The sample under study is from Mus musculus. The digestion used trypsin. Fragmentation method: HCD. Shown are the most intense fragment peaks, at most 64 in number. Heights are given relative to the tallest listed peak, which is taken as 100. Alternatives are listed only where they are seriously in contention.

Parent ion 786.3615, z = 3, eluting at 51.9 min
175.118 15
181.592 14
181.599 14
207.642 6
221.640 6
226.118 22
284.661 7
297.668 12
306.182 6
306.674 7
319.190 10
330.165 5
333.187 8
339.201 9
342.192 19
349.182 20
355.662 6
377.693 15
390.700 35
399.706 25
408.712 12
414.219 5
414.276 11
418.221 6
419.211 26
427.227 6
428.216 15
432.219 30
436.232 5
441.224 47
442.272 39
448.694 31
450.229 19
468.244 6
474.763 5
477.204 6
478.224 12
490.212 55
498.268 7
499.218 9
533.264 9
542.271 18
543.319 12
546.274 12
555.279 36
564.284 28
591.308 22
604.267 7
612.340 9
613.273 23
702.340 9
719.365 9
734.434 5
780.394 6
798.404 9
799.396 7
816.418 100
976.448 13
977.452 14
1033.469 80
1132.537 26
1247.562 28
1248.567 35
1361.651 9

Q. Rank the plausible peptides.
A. (tmtpro)-HTS(ph)ADTLDVGC(cam)PQLESSR
P(correct): 98%

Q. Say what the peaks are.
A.
- y1, 175.12
- b1++, 221.64
- int. PQ, 226.12
- b3-H3PO4++, 306.67
- int. DTL, 330.17
- int. PQL, 339.20
- b4-H3PO4++, 342.19
- y3, 349.18
- b3++, 355.66
- b5-H3PO4++, 399.71
- y7++, 408.71
- a1, 414.28
- b1, 442.27
- b5++, 448.69
- b6-H3PO4++, 450.23
- int. PQLE, 468.24
- y4, 478.22
- b6-H2O++, 490.21
- b6++, 499.22
- b2, 543.32
- int. PQLES, 555.28
- b8-H3PO4++, 564.28
- y5, 591.31
- b8-H2O++, 604.27
- b3-H3PO4, 612.34
- b8++, 613.27
- y6-NH3, 702.34
- y6, 719.37
- b5-H3PO4, 798.40
- y7-NH3, 799.40
- y7, 816.42
- y8, 976.45
- y8 iso1, 977.45
- y9, 1033.47
- y10, 1132.54
- y11, 1247.56
- y11 iso1, 1248.57

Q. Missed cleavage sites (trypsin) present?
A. There are none.

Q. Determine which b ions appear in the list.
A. b1, b2, b3, b5, b6 and b8.

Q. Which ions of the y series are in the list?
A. y1, y3, y4, y5, y6, y7, y8, y9, y10 and y11.

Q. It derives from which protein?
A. Dystonin (Dst, Q91ZU6), residues 3032 to 3049.